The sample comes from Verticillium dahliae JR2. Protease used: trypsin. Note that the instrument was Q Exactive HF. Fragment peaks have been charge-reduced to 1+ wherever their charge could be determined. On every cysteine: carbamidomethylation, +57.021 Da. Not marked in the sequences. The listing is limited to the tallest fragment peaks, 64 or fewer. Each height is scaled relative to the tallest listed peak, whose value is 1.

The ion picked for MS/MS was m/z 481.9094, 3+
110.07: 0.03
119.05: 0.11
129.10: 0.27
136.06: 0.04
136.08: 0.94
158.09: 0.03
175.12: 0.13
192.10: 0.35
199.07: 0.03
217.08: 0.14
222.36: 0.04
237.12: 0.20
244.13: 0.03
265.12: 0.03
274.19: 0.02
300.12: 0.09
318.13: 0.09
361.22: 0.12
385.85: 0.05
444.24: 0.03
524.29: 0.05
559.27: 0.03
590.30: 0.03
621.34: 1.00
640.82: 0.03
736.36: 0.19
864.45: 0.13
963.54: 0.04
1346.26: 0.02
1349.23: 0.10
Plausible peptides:
#1 YTDTVKDPYSVR 99%
Formula: C64H98N16O22
Precursor mass error: +1.5 ppm
Intensity explained: 75%
Bond coverage: 10 of 11
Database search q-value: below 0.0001
Residues whose order the peaks leave open: D3-T4
Annotated peaks:
imm. Y 136.08
y1-NH3 158.09
y1 175.12
internal TD-H2O 199.07
internal TD 217.08
a2 237.12
b2 265.12
y2 274.19
internal TDT-H2O 300.12
internal TDT 318.13
y3 361.22
internal DTVK 444.24
y4 524.29
y10²⁺ 590.30
y5 621.34
y11²⁺ 640.82
y6 736.36
y7 864.45
y8 963.54